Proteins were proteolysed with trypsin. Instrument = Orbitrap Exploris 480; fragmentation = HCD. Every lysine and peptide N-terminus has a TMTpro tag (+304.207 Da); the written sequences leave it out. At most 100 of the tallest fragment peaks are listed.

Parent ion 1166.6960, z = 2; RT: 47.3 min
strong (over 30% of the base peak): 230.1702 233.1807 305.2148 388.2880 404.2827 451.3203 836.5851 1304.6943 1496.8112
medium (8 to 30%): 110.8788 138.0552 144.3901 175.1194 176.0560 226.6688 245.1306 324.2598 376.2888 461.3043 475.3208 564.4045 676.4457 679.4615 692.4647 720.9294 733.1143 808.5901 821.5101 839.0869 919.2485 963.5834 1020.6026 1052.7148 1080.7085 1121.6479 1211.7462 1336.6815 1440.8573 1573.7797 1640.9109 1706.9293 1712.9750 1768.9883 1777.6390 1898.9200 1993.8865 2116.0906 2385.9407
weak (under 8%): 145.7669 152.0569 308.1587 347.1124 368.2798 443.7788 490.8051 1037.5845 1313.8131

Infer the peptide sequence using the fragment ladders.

The neutral mass is 2331.377 Da for the 2+ precursor at m/z 1166.6960.

y ions read from the C-terminal end; the starting point is water plus a proton (19.018):
y1 451.3203: +432.3025 = K(+304.21)
y2 564.4045: +113.0842 = L/I
y3 692.4647: +128.0602 = Q
y4 821.5101: +129.0454 = E
y6 963.5834: +142.0733 = a gap consistent with A + A
y7 1020.6026: +57.0192 = G
y8 1121.6479: +101.0453 = T
y? 1496.8112: +375.1633 = a gap that this step does not resolve
What remains between the final y ion and the whole peptide (MH+)? 835.57 = a mass that would fit K(+304.21) + V, after taking off the terminal +304.21

Beginning at a proton (1.007), read the b ions from the N-terminus:
b1 404.2827: +403.2754 = V with the terminal +304.21
b2 836.5851: +432.3024 = K(+304.21)
b4 1080.7085: +244.1234 = a mass that would fit F + P, or L/I + M
b5 1211.7462: +131.0377 = M
b? 1440.8573: +229.1111 = a mass that would fit Q + T
b? 1768.9883: +328.1310 = a gap that this step does not resolve
Taking water and the last b ion from MH+ leaves 545.39 = a mass that would fit K(+304.21) + L/I

The complement of y 963.5834 lies 71.05 from b 1440.8573: A
The complement of y 821.5101 lies 71.02 from b 1440.8573: A

Sequence with mass gaps: VK<244.1234>MTGAAEQLK. Each L may be isoleucine.

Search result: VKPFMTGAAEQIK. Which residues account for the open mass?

244.1234: PF, 244.121 by calculation
The whole peptide comes to 2331.381 Da, against 2331.377 measured.

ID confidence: 99%
Assignments:
245.1306: int(PF)
305.2148: cleaved tag
376.2888: a1
404.2827: b1
451.3203: y1
564.4045: y2
692.4647: y3
720.9294: b8(2+)
808.5901: a2
821.5101: y4
836.5851: b2
963.5834: y6
1020.6026: y7
1052.7148: a4
1080.7085: b4
1121.6479: y8
1211.7462: b5
1440.8573: b8
1496.8112: y11
1768.9883: b11